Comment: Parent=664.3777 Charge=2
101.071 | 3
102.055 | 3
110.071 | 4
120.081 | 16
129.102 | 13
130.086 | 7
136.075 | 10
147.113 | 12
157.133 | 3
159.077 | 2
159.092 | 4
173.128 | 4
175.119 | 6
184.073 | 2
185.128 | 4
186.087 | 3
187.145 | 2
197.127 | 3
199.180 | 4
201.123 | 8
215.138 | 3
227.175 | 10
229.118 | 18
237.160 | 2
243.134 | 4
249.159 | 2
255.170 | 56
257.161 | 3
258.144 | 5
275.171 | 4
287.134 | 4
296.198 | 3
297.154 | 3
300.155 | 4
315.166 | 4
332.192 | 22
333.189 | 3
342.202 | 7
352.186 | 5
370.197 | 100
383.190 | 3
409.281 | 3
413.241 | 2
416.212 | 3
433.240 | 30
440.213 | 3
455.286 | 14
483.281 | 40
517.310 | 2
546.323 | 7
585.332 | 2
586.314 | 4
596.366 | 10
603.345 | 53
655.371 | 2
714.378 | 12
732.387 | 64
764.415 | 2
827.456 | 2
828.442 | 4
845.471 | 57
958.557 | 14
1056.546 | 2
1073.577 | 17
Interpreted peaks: 370.197 is b(3) | 732.387 is y(7) | 845.471 is y(8) | 255.170 is b(2) | 603.345 is y(6) | 483.281 is b(4) | 433.240 is y(4) | 332.192 is y(3) | 229.118 is int LD | 1073.577 is y(10) | 455.286 is a(4) | 958.557 is y(9) | 129.102 is y(1)-H2O | 147.113 is y(1) | 714.378 is y(7)-H2O | 596.366 is b(5) | 227.175 is a(2) | 201.123 is int LD-CO | 342.202 is a(3) | 546.323 is y(5) | 130.086 is y(1)-NH3 | 258.144 is y(2)-NH3 | 352.186 is b(3)-H2O | 275.171 is y(2) | 243.134 is int LE | 315.166 is y(3)-NH3 | 586.314 is y(6)-NH3 | 828.442 is y(8)-NH3 | 287.134 is int TGQ | 300.155 is int LEG | 101.071 is Imm-Q | 186.087 is int GQ | 416.212 is y(4)-NH3 | 257.161 is y(2)-H2O | 102.055 is Imm-E | 197.127 is int LT-H2O | 215.138 is int LT | 237.160 is b(2)-H2O | 159.077 is int TG | 1056.546 is y(10)-NH3 | 655.371 is p-H2O²⁺ | 827.456 is y(8)-H2O | 764.415 is b(7)-H2O | 585.332 is y(6)-H2O | 413.241 is int LLEG | 187.145 is int LT-CO
First choice: (fo)-LLDLLEGLTGQK
ID confidence: strong, 85%
Modified residues: formylation on the N-terminus
Monoisotopic mass: 1326.7395 Da
Share of listed intensity explained: 89%
Cleavages seen: 10 of 11
Protein: Dystrophin (Dmd, P11531)
Location: 50-61

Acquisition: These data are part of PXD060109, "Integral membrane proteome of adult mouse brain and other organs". The sample material stems from Mus musculus. Sample details: genotype: wild type; material: skeletal muscle; extract: integral membrane fraction (carbonate-extracted); time: adult. Protease used: trypsin.